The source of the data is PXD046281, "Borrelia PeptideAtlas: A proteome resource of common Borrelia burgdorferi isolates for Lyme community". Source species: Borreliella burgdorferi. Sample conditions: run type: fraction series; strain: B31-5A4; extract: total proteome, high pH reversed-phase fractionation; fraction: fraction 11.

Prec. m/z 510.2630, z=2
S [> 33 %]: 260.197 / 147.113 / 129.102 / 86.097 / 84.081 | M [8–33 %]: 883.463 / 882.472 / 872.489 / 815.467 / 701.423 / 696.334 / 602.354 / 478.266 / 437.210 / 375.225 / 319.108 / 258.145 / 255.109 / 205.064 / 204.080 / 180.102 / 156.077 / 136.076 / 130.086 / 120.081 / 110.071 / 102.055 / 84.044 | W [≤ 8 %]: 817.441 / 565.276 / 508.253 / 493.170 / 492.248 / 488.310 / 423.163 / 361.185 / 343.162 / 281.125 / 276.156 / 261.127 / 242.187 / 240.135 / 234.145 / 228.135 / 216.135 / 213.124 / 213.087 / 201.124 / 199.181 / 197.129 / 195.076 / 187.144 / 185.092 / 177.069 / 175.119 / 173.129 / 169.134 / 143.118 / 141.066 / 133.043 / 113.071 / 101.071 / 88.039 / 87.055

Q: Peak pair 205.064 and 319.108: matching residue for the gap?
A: The gap is 114.044, which matches asparagine (N), residue mass 114.043.

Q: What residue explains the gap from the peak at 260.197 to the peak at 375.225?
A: For a gap of 115.028, the match is aspartate (D), with residue mass 115.027.

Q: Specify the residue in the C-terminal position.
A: That is lysine (K).

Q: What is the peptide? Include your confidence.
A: M[Oxidation]GNVNLDLK
Confidence: 99%
Other possibilities: none close

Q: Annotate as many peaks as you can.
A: y1 147.113; y2 260.197; y3 375.225; y4 488.310; y5 602.354; y6 701.423; y7 815.467; y8 872.489; b2 205.064; b3 319.108; y1-H2O 129.102; y1-NH3 130.086; y2-H2O 242.187; b2-CH4SO 141.066; b3-CH4SO 255.109; b7-CH4SO 696.334; a2 177.069; precursor-CH4SO++ 478.266; int NLD 343.162; imm. K-NH3 84.081; imm. L/I 86.097; imm. N 87.055; imm. D 88.039

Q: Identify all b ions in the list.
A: b2 and b3.